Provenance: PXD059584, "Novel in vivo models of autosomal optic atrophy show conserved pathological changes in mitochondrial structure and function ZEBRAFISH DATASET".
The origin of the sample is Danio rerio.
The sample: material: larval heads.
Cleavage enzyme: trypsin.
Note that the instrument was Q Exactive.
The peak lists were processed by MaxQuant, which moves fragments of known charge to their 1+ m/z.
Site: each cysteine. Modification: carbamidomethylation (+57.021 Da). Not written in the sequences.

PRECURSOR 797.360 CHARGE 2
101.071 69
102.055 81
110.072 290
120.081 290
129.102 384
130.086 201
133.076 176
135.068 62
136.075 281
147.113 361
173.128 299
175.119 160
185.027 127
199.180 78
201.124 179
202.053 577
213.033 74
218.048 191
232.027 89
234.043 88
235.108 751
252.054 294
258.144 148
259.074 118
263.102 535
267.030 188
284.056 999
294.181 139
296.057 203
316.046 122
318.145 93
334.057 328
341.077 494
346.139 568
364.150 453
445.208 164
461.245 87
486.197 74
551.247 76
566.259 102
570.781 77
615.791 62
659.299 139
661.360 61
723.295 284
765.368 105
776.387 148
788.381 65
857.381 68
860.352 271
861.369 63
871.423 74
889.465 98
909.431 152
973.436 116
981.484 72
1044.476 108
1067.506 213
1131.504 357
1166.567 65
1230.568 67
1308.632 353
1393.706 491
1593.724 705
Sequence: DFTVSALHGDM(+15.99)EQK 0.90
PTMs: oxidation on M11
Monoisotopic mass: 1592.7141 Da
Bonds covered: 9 of 13
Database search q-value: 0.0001
Protein match: RNA helicase (eif4a1a, Q802C9)
Protein positions: 296-309
Assignments:
101.071: immonium Q
102.055: immonium E
110.072: immonium H
120.081: immonium F
129.102: y1-H2O
130.086: y1-NH3
147.113: y1
235.108: a2
258.144: y2-NH3
263.102: b2
346.139: b3-H2O
364.150: b3
445.208: b4-H2O
551.247: y4
566.259: y10^2
615.791: y11^2
659.299: y6-CH4SO
723.295: y6
765.368: prec-CH4SO^2
860.352: y7
871.423: b8
973.436: y8
1044.476: y9
1067.506: y10-CH4SO
1131.504: y10
1230.568: y11
1593.724: prec